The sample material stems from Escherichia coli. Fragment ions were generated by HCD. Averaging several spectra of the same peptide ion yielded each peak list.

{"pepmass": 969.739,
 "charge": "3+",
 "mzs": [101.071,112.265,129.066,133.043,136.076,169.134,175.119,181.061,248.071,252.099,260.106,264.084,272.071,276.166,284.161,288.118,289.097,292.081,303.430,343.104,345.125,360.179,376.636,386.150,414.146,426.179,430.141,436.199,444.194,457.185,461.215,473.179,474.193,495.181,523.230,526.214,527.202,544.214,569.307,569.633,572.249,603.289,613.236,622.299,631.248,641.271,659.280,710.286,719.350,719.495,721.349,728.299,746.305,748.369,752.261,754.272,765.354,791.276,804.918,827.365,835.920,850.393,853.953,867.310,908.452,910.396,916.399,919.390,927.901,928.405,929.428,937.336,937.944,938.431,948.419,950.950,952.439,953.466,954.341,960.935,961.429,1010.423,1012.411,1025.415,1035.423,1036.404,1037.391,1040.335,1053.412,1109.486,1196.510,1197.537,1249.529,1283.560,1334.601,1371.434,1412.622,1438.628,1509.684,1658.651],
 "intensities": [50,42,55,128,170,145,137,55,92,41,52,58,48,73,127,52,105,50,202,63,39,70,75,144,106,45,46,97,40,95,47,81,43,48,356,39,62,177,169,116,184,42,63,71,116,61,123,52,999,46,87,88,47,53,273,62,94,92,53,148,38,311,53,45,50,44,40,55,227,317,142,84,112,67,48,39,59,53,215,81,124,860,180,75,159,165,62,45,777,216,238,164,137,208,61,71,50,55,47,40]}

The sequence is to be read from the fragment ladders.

Given a precursor m/z of 969.739 and a charge of 3+, the neutral mass equals 2906.195 Da.

Series: y; read from: C-terminus; start: water plus a proton (19.018):
y1 175.119: +156.101 = R
y2 276.166: +101.047 = T
y(n) 436.199: +160.033 = a gap that may be C + G (this step gives no order)
y(n) 523.230: +87.031 = S
y(n) 622.299: +99.069 = V
y(n) 719.350: +97.051 = P
y(n) 850.393: +131.043 = M
y(n) 1010.423: +160.030 = a gap that may be C + G (this step gives no order)
y(n) 1109.486: +99.063 = V
y(n) 1196.510: +87.024 = S
y(n) 1283.560: +87.050 = S
Whole peptide (MH+) minus the last y ion: 1623.64 = residues not identified by this step

The b ions, taken from the N-terminus, build up from a proton (1.007):
b(n) 345.125: +344.118 = residues not identified by this step
b(n) 473.179: +128.054 = Q
b(n) 544.214: +71.035 = A
b(n) 631.248: +87.034 = S
b(n) 791.276: +160.028 = a gap that may be C + G (this step gives no order)
b(n) 954.341: +163.065 = Y
b(n) 1053.412: +99.071 = V
b(n) 1249.529: +196.117 = a gap that may be P + V (this step gives no order)

From b 1249.529, y 1283.560 and the neutral mass: 375.12 = residues not identified by this step

From these steps alone: [344.118 Da]QAS[160.028 Da]YV[196.117 Da][375.12 Da]SSV[160.030 Da]MPVS[160.033 Da]TR.

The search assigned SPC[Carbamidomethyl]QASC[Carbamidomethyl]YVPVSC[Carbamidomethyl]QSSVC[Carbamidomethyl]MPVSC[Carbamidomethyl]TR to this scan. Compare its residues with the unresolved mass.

SPC[Carbamidomethyl] weighs 344.115, for the gap of 344.118.
C[Carbamidomethyl] weighs 160.031, for the gap of 160.028.
PV weighs 196.121, for the gap of 196.117.
SC[Carbamidomethyl]Q weighs 375.121, for the gap of 375.12.
C[Carbamidomethyl] weighs 160.031, for the gap of 160.030.
C[Carbamidomethyl] weighs 160.031, for the gap of 160.033.
Its calculated mass is 2906.195 Da, and the precursor gives 2906.195.

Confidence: 99%
Peak labels: Q immonium at 101.071 | C(cam) immonium at 133.043 | Y immonium at 136.076 | y1 at 175.119 | int(SC[Carbamidomethyl]) at 248.071 | int(VC[Carbamidomethyl]) at 260.106 | int(C[Carbamidomethyl]M-CO) at 264.084 | y2 at 276.166 | int(PVS) at 284.161 | int(C[Carbamidomethyl]Q) at 289.097 | int(C[Carbamidomethyl]M) at 292.081 | b3 at 345.125 | y6^2 at 360.179 | int(PC[Carbamidomethyl]Q) at 386.150 | y3 at 436.199 | int(PVSC[Carbamidomethyl]) at 444.194 | int(PC[Carbamidomethyl]QA) at 457.185 | b4 at 473.179 | y4 at 523.230 | b5-H2O at 526.214 | b5 at 544.214 | int(PVSC[Carbamidomethyl]Q) at 572.249 | b6-H2O at 613.236 | y5 at 622.299 | b6 at 631.248 | int(PVSC[Carbamidomethyl]QS) at 659.280 | y6 at 719.350 | b7 at 791.276 | y7 at 850.393 | y16-NH3^2 at 919.390 | y16^2 at 927.901 | y16^2 M+1 at 928.405 | b8 at 954.341 | y8 at 1010.423 | a9 at 1025.415 | b9-NH3 at 1036.404 | b9-NH3 M+1 at 1037.391 | b9 at 1053.412 | y9 at 1109.486 | y10 at 1196.510 | b11 at 1249.529 | y11 at 1283.560 | y14 at 1658.651